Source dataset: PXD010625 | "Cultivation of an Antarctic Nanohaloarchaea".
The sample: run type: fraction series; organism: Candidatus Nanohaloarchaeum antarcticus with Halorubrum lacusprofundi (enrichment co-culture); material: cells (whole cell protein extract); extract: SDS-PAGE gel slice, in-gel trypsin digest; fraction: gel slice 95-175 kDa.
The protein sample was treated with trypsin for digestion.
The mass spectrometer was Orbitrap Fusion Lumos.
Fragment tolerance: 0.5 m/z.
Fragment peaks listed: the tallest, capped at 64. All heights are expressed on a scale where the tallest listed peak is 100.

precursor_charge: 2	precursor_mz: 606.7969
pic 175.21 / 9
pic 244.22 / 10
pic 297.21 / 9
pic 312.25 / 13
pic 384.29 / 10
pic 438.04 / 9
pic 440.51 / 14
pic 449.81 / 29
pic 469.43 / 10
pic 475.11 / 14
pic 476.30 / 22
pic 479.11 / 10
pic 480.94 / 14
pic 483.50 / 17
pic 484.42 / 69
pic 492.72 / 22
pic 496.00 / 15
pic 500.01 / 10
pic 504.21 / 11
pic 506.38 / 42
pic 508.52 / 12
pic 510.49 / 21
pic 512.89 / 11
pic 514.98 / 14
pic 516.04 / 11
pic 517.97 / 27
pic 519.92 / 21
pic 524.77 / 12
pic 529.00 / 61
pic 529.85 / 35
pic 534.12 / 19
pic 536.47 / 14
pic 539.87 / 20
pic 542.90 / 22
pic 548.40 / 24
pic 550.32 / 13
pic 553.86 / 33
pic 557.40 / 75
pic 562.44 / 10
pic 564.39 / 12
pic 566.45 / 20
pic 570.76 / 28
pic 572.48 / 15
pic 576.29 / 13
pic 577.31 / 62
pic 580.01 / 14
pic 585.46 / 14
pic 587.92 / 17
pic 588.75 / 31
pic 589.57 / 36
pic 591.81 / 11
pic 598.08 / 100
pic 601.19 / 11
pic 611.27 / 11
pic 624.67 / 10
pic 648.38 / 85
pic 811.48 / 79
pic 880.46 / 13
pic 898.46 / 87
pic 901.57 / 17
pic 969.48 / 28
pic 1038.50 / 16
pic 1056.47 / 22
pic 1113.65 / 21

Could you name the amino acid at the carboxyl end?
Arginine, i.e. R.

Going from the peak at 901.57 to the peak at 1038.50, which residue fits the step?
The distance between the peaks is 136.93, which fits the residue mass of histidine (H), 137.06.

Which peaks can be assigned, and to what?
175.21 [y1+], 312.25 [y2+], 506.38 [y4+], 577.31 [y5+], 648.38 [y6+], 811.48 [y7+], 898.46 [y8+], 449.81 [y8++], 969.48 [y9+], 1056.47 [y10+], 529.00 [y10++], 1113.65 [y11+], 557.40 [y11++], 244.22 [b3+], 901.57 [b10+], 1038.50 [b11+], 880.46 [y8-H2O+], 297.21 [b4-H2O+], 384.29 [b5-H2O+], 519.92 [b11++ or y10-H2O++], 598.08 [prec-H2O++]

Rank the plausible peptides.
- VGSASYAAGHHR: 0.99

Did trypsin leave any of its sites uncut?
None present.

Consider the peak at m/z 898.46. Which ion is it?
m/z 898.46 represents y8+, namely the last 8 residues (SYAAGHHR), charge 1+.

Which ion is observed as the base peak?
For m/z 598.08, the assignment is prec-H2O++: the whole peptide after loss of water.

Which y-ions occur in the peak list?
y1, y2, y4, y5, y6, y7, y8, y9, y10 and y11.